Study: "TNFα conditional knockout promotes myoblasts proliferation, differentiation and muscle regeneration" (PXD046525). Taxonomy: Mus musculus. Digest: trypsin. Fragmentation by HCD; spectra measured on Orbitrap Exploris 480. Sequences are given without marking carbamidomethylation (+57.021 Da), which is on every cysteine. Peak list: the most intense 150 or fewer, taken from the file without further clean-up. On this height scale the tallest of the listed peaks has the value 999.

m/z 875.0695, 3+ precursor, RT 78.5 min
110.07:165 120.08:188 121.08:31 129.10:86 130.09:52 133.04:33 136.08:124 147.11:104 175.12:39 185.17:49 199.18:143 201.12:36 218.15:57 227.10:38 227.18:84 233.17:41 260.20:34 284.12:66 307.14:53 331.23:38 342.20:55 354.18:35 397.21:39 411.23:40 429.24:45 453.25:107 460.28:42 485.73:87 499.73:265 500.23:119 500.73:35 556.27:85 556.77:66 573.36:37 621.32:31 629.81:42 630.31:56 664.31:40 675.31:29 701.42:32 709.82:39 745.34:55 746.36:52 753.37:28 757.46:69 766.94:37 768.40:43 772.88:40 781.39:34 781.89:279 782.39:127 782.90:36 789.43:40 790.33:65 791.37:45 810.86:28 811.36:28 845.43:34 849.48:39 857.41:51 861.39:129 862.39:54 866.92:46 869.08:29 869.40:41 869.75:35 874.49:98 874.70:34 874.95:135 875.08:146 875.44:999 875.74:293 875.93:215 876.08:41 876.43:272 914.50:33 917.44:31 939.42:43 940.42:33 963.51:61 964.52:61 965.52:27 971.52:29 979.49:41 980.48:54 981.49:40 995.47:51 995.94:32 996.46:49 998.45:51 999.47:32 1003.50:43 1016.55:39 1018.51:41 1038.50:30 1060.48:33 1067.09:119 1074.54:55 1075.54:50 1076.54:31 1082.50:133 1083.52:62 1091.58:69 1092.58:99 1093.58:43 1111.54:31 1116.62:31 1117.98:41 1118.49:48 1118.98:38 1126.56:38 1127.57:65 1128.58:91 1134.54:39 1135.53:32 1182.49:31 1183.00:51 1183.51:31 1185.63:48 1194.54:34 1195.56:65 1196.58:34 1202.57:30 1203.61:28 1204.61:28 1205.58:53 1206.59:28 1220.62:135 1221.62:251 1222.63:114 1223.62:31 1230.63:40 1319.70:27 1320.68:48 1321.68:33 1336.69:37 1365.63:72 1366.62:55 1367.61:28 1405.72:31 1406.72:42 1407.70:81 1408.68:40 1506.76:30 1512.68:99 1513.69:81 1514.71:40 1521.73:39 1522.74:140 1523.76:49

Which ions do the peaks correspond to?
| m/z | ion |
|---|---|
| 147.11 | y1 +K |
| 260.20 | y2 +I |
| 1003.50 | y8 |
| 1134.54 | y9 +M |
| 1205.58 | y10 +A |
| 1365.63 | y11 +C |
| 1512.68 | y12 +F |
| 917.44 | y15^2 +AHI |
| 861.39 | b7 |
| 998.45 | b8 +H |
| 499.73 | b8^2 |
| 1111.54 | b9 +I |
| 556.27 | b9^2 |
| 629.81 | b10^2 +F |
| 709.82 | b11^2 +C |
| 745.34 | b12^2 +A |
| 810.86 | b13^2 +M |
| 939.42 | b15^2 +EQ |
| 1060.48 | b17^2 +IE |
| 1117.98 | b18^2 +D |
| 1182.49 | b19^2 +E |
| 129.10 | y1-H2O |
| 130.09 | y1-NH3 |
| 869.08 | precursor-H2O^3 |
| 875.08 | precursor^3 |
| 110.07 | Imm-H |
| 120.08 | Imm-F |
| 133.04 | Imm-C(cam) |
| 121.08 | Imm-F isotope |
| 500.23 | b8^2 isotope |
| 500.73 | b8^2 2nd isotope |
| 556.77 | b9^2 isotope |
| 811.36 | b13^2 isotope |
| 862.39 | b7 isotope |
| 1135.53 | y9 isotope |
| 1183.00 | b19^2 isotope |
| 1183.51 | b19^2 2nd isotope |
| 1206.59 | y10 isotope |
| 1513.69 | y12 isotope |

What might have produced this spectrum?
RFQQDDAHIFCAMEQIEDEIK [99%]
Likely interfering peptide: LLDSVEQDFQLEIAK [z=2] - y2 218.15, b2 227.18, y3 331.23, b3 342.20, b4 429.24, y4 460.28, y5 573.36, y6 701.42, y8 963.51, y9 1091.58, y10 1220.62, y11 1319.70, y12 1406.72